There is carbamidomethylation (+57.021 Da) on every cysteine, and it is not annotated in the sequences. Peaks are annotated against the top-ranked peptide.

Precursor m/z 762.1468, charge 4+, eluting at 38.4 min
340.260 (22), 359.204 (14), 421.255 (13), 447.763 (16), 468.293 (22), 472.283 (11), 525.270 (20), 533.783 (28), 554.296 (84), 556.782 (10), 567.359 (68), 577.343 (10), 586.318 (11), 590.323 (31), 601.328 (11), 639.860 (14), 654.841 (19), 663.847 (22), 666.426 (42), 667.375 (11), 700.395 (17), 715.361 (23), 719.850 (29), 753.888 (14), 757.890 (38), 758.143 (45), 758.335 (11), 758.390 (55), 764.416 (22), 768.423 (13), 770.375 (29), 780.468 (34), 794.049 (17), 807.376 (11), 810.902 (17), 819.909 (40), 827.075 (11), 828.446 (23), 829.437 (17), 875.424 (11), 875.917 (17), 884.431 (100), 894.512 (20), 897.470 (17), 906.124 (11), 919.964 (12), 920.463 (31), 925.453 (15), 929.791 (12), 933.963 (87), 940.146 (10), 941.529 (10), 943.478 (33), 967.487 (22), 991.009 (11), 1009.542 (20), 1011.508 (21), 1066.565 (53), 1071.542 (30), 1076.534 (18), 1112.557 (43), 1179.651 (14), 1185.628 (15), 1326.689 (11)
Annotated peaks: 468.293 [y4], 567.359 [y5], 666.426 [y6], 780.468 [y7], 894.512 [y8], 447.763 [y8++], 1009.542 [y9], 1066.565 [y10], 533.783 [y10++], 1179.651 [y11], 590.323 [y11++], 639.860 [y12++], 586.318 [b5], 715.361 [b6], 828.446 [b7], 941.529 [b8], 719.850 [b12++], 770.375 [b13++], 819.909 [b14++], 884.431 [b15++], 933.963 [b16++], 1076.534 [b19++], 794.049 [b21+++], 827.075 [b22+++], 525.270 [y10-NH3++], 810.902 [b14-H2O++], 875.424 [b15-H2O++], 875.917 [b15-NH3++], 925.453 [b16-NH3++], 757.890 [prec-NH3++++], 421.255 [internal VHAI], 758.143 [prec-NH3++++ isotope], 758.390 [prec-NH3++++ 2nd isotope]
Candidate: KTENIEILMNHDTVEVLGDNNVVHAIK
Estimated probability: 99%
PTMs: none
Calculated mass: 3044.5601 Da
Error: -0.7 ppm
Explained intensity: 62%
Observed mass: 3044.558 Da

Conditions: The sample under study is from Flavobacterium sp. F52. Conditions of this sample: material: whole cells; medium: minimal A medium with glucose. The protease here was trypsin. Instrument: Orbitrap Fusion.